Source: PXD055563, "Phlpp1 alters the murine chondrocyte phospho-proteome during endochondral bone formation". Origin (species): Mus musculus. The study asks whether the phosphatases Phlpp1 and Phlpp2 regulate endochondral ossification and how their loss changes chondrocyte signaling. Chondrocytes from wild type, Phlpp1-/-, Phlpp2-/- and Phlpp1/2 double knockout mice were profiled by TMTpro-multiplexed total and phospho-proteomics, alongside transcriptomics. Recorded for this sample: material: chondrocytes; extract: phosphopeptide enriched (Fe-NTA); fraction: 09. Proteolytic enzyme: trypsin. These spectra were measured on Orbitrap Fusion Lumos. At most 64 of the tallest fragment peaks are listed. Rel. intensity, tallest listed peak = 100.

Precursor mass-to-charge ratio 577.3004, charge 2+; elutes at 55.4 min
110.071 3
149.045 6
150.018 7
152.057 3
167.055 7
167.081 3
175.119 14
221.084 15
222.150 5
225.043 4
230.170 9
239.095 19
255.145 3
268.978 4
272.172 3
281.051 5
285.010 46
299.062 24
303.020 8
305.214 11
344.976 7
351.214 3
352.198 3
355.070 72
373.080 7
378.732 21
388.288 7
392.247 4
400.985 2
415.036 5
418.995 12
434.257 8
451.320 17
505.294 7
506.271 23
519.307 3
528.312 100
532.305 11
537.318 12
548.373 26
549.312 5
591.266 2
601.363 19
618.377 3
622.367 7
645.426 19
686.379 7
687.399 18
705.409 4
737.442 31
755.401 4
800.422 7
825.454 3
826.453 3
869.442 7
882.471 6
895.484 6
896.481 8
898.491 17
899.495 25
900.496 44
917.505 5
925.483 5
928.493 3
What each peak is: y1 +R 175.119; y2 +P 272.172; b1 +[TMTpro]-E 434.257; b2 +A 505.294; b3 +L 618.377; y2-NH3 255.145; y3-H2O 351.214; y3-NH3 352.198; y6-H3PO4 622.367; b4-H3PO4 687.399; p-H3PO4^2 528.312; tag ion 305.214
Assignment: [TMTpro]-EALS[Phospho]PPR
Certainty: 0.99
Mods: a TMTpro tag on the N-terminus and phosphorylation on S4; Calculated monoisotopic mass: 1152.5865 Da; Mass error: -0.2 ppm; Matched intensity: 22%; Protein's organism: Mus musculus; Precursor neutral mass: 1152.586 Da; Residues the ladder does not order: S4-P5